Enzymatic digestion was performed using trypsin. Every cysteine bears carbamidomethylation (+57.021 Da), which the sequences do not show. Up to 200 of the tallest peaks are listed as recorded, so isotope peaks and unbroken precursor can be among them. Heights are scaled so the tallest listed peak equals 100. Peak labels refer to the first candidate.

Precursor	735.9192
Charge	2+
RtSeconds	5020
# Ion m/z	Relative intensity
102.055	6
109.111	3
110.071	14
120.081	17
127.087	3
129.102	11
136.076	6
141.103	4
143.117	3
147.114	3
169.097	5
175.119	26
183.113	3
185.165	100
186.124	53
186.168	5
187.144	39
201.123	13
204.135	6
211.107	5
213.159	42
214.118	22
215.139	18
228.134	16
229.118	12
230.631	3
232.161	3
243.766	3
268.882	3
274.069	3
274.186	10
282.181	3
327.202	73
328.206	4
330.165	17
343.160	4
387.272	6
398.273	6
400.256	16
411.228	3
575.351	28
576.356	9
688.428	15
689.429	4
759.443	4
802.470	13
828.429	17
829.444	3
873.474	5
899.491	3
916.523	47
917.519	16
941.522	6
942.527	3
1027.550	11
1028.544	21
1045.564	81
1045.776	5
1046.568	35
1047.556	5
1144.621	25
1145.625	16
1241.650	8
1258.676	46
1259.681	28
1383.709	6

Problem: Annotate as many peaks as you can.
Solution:
- 175.12: y1
- 274.19: y2
- 387.27: y3
- 575.35: y5
- 688.43: y6
- 802.47: y7
- 916.52: y8
- 1045.56: y9
- 1144.62: y10
- 1258.68: y11
- 213.16: b2
- 327.20: b3
- 899.49: y8-NH3
- 1027.55: y9-H2O
- 1028.54: y9-NH3
- 1241.65: y11-NH3
- 185.17: a2
- 183.11: internal-LS-H2O
- 186.12: internal-NV-CO
- 187.14: internal-TI-CO
- 201.12: internal-LS
- 211.11: internal-VE-H2O
- 214.12: internal-NV
- 215.14: internal-TI
- 228.13: internal-IN
- 229.12: internal-VE
- 343.16: internal-NVE
- 102.06: immonium E
- 186.17: a2 iso1
- 328.21: b3 iso1
- 576.36: y5 iso1
- 689.43: y6 iso1
- 917.52: y8 iso1
- 1046.57: y9 iso1
- 1145.63: y10 iso1
- 1259.68: y11 iso1

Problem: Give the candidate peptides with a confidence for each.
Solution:
1) VINVENNLSTIVR | 99%

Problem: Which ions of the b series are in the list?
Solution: b2 and b3.

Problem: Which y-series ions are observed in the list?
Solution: y1, y2, y3, y5, y6, y7, y8, y9, y10 and y11.